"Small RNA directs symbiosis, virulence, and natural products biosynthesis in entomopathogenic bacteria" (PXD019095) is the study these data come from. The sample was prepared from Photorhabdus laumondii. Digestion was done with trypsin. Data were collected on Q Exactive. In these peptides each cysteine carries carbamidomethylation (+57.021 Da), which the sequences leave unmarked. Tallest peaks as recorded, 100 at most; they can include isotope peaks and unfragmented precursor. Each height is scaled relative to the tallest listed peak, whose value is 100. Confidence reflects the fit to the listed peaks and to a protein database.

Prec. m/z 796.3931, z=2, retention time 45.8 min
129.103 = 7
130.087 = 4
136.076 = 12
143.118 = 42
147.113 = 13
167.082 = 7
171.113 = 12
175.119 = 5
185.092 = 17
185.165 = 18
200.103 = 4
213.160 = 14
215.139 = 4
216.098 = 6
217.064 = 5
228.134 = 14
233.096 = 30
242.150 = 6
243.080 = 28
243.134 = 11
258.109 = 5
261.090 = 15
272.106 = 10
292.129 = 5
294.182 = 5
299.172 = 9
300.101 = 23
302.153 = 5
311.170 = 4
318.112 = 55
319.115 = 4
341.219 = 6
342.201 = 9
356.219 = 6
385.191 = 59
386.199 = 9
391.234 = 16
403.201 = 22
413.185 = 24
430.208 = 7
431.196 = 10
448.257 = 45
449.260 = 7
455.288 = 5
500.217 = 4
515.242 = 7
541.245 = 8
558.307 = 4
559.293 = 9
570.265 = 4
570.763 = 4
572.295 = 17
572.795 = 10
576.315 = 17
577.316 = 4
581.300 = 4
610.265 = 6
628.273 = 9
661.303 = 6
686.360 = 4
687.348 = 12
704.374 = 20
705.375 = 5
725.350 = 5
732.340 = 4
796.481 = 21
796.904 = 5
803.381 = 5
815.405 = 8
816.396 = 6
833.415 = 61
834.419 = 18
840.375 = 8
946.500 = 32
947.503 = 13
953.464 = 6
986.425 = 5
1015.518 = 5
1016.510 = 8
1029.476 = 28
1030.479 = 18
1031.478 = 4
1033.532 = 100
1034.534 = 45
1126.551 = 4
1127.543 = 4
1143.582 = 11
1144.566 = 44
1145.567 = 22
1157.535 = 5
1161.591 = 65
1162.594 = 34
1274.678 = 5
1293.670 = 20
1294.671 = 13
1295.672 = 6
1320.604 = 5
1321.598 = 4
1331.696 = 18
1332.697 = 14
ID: EMGIQSIEQQGPFK
Probability correct: 0.99
Chemical formula: C69H110N18O23S | Share of listed intensity explained: 67% | Cleavages seen: 12 of 13 | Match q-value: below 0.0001 | From protein: Pyrimidine/purine nucleotide 5'-monophosphate nucleosidase (GPY51_12835, A0A6L9JK45) | Position in protein: 402-415 | Species: Photorhabdus laumondii
Explained peaks: 129.103 [y1-H2O], 130.087 [y1-NH3], 143.118 [internal-GI-CO], 147.113 [y1], 171.113 [internal-GI], 215.139 [internal-IE-CO], 216.098 [internal-QS], 233.096 [a2], 242.150 [internal-IQ], 243.080 [b2-H2O], 243.134 [internal-IE], 258.109 [internal-EQ], 261.090 [b2], 294.182 [y2], 299.172 [internal-GIQ], 300.101 [b3-H2O], 302.153 [internal-MGI], 318.112 [b3], 319.115 [b3 isotope], 386.199 [internal-GIQS], 391.234 [y3], 403.201 [a4], 413.185 [b4-H2O], 430.208 [internal-MGIQ], 431.196 [b4], 448.257 [y4], 449.260 [y4 isotope], 541.245 [b5-H2O], 559.293 [y5-NH3], 572.295 [y10-H2O 2+], 572.795 [y10-H2O 2+ isotope], 576.315 [y5], 577.316 [y5 isotope], 581.300 [y10 2+], 628.273 [b6-H2O], 687.348 [y6-NH3], 704.374 [y6], 705.375 [y6 isotope], 815.405 [y7-H2O], 816.396 [y7-NH3], 833.415 [y7], 834.419 [y7 isotope], 946.500 [y8], 947.503 [y8 isotope], 1015.518 [y9-H2O], 1033.532 [y9], 1034.534 [y9 isotope], 1143.582 [y10-H2O], 1161.591 [y10], 1162.594 [y10 isotope], 1274.678 [y11], 1331.696 [y12], 1332.697 [y12 isotope]